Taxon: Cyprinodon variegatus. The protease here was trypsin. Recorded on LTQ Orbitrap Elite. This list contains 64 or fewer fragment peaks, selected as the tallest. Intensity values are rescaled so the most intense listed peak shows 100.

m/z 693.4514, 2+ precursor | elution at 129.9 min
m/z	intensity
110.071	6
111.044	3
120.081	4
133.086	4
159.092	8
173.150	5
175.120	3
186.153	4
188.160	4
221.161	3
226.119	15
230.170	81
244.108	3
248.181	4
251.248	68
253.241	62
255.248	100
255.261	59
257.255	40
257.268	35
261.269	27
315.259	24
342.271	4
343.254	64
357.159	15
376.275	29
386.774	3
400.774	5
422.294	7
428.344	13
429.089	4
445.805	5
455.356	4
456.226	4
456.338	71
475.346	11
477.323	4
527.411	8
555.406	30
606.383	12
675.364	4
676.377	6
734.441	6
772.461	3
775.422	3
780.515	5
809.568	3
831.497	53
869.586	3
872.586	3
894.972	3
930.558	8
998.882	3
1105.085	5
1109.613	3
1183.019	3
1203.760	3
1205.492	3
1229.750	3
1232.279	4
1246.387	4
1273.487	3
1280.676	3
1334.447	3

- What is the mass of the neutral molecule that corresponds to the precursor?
  With 1.00728 as the proton mass, (m/z − 1.00728) × 2 = 1384.888 Da.

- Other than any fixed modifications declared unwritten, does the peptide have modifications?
  Reportable modification: yes; a TMT 6/10/11-plex tag on the N-terminus and a TMT 6/10/11-plex tag on K8.

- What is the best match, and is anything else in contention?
  (+229.16)-LLVPQMVK(+229.16)
How sure: secure

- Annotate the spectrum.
  tag ion: 230.170
a_1: 315.259
b_1: 343.254
internal PQM: 357.159
y_1: 376.275
a_2: 428.344
internal VPQM: 456.226
b_2: 456.338
y_2: 475.346
a_3: 527.411
b_3: 555.406
y_3: 606.383
y_4: 734.441
b_5: 780.515
y_5: 831.497
y_6: 930.558

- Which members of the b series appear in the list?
  b1, b2, b3 and b5.